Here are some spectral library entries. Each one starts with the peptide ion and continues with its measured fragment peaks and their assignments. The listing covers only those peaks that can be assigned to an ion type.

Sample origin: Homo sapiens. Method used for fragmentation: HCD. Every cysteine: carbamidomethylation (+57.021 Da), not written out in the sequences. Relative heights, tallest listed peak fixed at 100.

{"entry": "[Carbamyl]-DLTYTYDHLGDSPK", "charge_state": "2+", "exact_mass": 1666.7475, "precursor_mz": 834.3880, "mzs": [110.071, 129.102, 130.086, 136.076, 147.113, 159.040, 187.145, 197.128, 215.139, 237.123, 244.130, 244.166, 251.151, 265.119, 272.124, 331.198, 355.161, 373.172, 423.198, 503.247, 518.227, 566.767, 616.330, 648.296, 698.826, 753.389, 868.419, 1031.481, 1114.516, 1115.511, 1132.529, 1295.588, 1396.629], "intensities": [45, 22, 12, 56, 27, 12, 10, 13, 15, 47, 14, 56, 8, 21, 100, 24, 78, 43, 8, 42, 15, 12, 29, 19, 8, 45, 36, 51, 9, 12, 64, 42, 18], "ion": ["Imm-H", "y1-H2O", "y1-NH3", "Imm-Y", "y1", "b1", "internal LT-CO", "internal LT-H2O", "internal LT", "internal TY-CO", "a2", "y2", "internal HL", "internal TY", "b2", "y3", "b3-H2O", "b3", "internal DHLG", "y5", "b4-H2O", "y10²⁺", "y6", "y11²⁺", "y12²⁺", "y7", "y8", "y9", "y10-H2O", "y10-NH3", "y10", "y11", "y12"]}
P(correct): 0.99

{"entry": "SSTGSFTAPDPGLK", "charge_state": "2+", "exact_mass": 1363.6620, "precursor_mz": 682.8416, "mzs": [120.082, 129.103, 147.077, 147.114, 155.083, 159.078, 213.088, 258.111, 260.197, 268.168, 317.221, 396.264, 414.274, 626.354, 798.435, 945.508, 1032.543, 1089.564], "intensities": [6, 6, 1, 6, 9, 1, 1, 2, 2, 7, 3, 3, 100, 13, 12, 7, 3, 6], "ion": ["Imm-F", "y1-H2O", "a2", "y1", "internal PG", "internal TG", "internal PD", "b3-H2O", "y2", "internal PGL", "y3", "y4-H2O", "y4", "y6", "y8", "y9", "y10", "y11"]}
P(correct): 0.99

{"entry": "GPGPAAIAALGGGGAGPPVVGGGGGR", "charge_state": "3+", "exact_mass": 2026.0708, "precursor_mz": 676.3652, "mzs": [127.087, 155.082, 169.134, 175.119, 197.129, 212.103, 252.135, 294.182, 378.212, 403.207, 426.739, 451.229, 460.227, 467.262, 546.304, 559.296, 564.315, 635.352, 658.363, 706.389, 755.416, 819.476, 852.469, 909.491, 1047.560, 1118.602, 1157.610, 1175.618], "intensities": [16, 19, 10, 21, 9, 8, 6, 7, 16, 7, 100, 8, 55, 12, 6, 41, 15, 10, 11, 20, 83, 15, 65, 41, 15, 8, 9, 20], "ion": ["a2", "b2", "internal PV-CO", "y1", "internal PV", "b3", "internal PGP", "internal PPV", "y9²⁺", "y5", "y10²⁺", "b6", "y6", "internal PVVGGG", "b7-H2O", "y7", "b7", "b8", "y8", "b9", "y9", "b10", "y10", "y11", "b14", "b15", "b16-H2O", "b16"]}
P(correct): 0.98

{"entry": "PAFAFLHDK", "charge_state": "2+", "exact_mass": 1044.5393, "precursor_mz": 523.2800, "mzs": [110.072, 120.082, 129.103, 130.087, 141.103, 147.114, 169.098, 191.119, 219.114, 223.156, 244.131, 251.152, 253.095, 262.142, 290.150, 316.167, 359.211, 366.181, 381.189, 387.206, 398.221, 399.201, 437.220, 469.259, 506.279, 512.287, 513.249, 534.274, 647.359, 659.357, 730.392, 859.446, 877.462, 930.490, 948.500], "intensities": [26, 31, 10, 7, 100, 10, 98, 14, 15, 5, 3, 15, 55, 29, 6, 30, 7, 25, 18, 15, 10, 63, 4, 9, 6, 27, 9, 6, 4, 36, 48, 4, 68, 3, 43], "ion": ["Imm-H", "Imm-F", "y1-H2O", "y1-NH3", "a2", "y1", "b2", "internal AF-CO", "internal AF", "internal LH-CO", "y2-H2O", "internal LH", "internal HD", "y2", "internal AFA", "b3", "a4", "internal FAF", "y3-H2O", "b4", "internal FLH", "y3", "internal AFAF", "internal AFLH", "a5", "y4", "internal FLHD", "b5", "b6", "y5", "y6", "y7-H2O", "y7", "y8-H2O", "y8"]}
P(correct): 0.99